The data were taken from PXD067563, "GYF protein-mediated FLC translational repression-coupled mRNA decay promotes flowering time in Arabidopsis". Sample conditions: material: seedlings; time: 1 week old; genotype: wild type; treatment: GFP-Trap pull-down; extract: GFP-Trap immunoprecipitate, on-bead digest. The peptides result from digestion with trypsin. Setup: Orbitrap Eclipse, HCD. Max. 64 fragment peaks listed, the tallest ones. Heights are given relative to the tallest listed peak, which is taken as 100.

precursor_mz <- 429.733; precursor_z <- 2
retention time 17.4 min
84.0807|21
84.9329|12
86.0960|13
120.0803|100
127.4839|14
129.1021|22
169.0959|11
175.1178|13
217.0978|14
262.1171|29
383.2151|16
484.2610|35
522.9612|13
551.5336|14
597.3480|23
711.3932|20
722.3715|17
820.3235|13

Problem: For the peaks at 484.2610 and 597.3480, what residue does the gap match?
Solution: Gap 113.0870: leucine or isoleucine (L/I), residue mass 113.0841.

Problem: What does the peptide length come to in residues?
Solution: Number of residues: 7.

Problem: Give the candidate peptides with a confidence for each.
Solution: FNLTHAR - 0.99

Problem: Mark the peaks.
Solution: 86.0960 immonium L/I | 120.0803 immonium F | 175.1178 y1 | 262.1171 b2 | 383.2151 y3 | 484.2610 y4 | 597.3480 y5 | 711.3932 y6